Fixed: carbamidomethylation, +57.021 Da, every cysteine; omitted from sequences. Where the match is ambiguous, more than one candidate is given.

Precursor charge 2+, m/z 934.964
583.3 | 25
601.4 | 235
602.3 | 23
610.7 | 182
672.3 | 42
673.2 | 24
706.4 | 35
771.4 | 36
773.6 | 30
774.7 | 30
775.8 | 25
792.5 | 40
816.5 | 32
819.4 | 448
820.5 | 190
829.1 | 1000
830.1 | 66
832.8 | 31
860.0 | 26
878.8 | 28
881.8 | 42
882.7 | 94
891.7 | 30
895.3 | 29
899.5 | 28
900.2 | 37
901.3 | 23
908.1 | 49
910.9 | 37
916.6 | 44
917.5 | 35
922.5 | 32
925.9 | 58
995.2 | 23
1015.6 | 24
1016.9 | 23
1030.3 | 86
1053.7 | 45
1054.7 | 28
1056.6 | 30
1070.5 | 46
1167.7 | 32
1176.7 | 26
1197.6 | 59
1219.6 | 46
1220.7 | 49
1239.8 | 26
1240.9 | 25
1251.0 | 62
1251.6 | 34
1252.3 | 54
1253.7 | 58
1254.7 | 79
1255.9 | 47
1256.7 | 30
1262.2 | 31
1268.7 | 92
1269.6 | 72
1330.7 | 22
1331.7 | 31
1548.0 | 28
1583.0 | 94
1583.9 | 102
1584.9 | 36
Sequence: IVPNDYNPNAVAPPEMK - confident
Elemental formula: C83H129N21O26S | Share of listed intensity explained: 38% | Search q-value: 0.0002 | Organism: Eubacterium limosum | Precursor neutral mass: 1867.913 Da | Stretches of unproven order: I1-V2, P3-D5, P8-A10, P13-K17
Peak assignments: 583.3 is y5-H2O, 601.4 is y5, 602.3 is y5 M+1, 672.3 is y6, 673.2 is y6 M+1, 771.4 is y7, 816.5 is b7, 829.1 is y15++, 1167.7 is y11, 1197.6 is b11, 1251.6 is b12-NH3, 1268.7 is b12, 1269.6 is b12 M+1, 1330.7 is y12

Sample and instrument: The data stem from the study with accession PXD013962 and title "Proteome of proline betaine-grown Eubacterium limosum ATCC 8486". Source organism: Eubacterium limosum. Sample details: strain: ATCC 8486; material: cells; medium: defined medium with 50 mM proline betaine; treatment: growth substrate proline betaine. Protease used: trypsin. Recorded on Orbitrap Fusion. Fragments were measured at unit resolution, so match them within 0.5 m/z.